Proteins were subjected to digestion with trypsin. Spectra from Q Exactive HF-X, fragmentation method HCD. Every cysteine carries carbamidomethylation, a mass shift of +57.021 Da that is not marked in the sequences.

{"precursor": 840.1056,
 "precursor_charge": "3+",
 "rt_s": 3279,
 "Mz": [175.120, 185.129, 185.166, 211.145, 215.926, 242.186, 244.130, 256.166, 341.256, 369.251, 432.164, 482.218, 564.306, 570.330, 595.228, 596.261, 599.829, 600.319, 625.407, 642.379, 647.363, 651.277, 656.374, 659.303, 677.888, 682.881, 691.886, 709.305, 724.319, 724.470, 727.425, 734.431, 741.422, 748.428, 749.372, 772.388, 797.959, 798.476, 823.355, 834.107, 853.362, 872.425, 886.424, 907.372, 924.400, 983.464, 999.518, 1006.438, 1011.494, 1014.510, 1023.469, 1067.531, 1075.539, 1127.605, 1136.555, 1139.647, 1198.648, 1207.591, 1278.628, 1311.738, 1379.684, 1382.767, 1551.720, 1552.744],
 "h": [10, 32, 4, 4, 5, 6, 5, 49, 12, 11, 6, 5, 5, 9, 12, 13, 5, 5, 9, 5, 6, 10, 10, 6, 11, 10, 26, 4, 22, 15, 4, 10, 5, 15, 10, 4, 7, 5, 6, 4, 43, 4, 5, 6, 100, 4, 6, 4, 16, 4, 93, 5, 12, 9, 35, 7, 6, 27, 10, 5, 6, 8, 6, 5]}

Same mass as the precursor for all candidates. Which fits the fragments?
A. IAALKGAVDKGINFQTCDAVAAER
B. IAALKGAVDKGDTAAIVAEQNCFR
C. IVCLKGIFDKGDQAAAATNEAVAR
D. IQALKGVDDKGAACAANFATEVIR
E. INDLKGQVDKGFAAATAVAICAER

Answer B: IAALKGAVDKGDTAAIVAEQNCFR.

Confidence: 99%
Assignments: 175.120 y1; 482.218 y3; 596.261 y4; 724.319 y5; 853.362 y6; 924.400 y7; 1023.469 y8; 1136.555 y9; 1207.591 y10; 1278.628 y11; 1379.684 y12; 1551.720 y14; 1011.494 y19^2; 1075.539 y20^2; 185.129 b2; 256.166 b3; 369.251 b4; 625.407 b7; 724.470 b8; 1139.647 b12; 570.330 b12^2; 1311.738 b14; 656.374 b14^2; 1382.767 b15; 691.886 b15^2; 748.428 b16^2; 797.959 b17^2; 907.372 y7-NH3; 1006.438 y8-NH3; 647.363 b14-H2O^2; 682.881 b15-H2O^2; 341.256 a4; 834.107 parent-H2O^3; 242.186 internal LK; 244.130 internal DK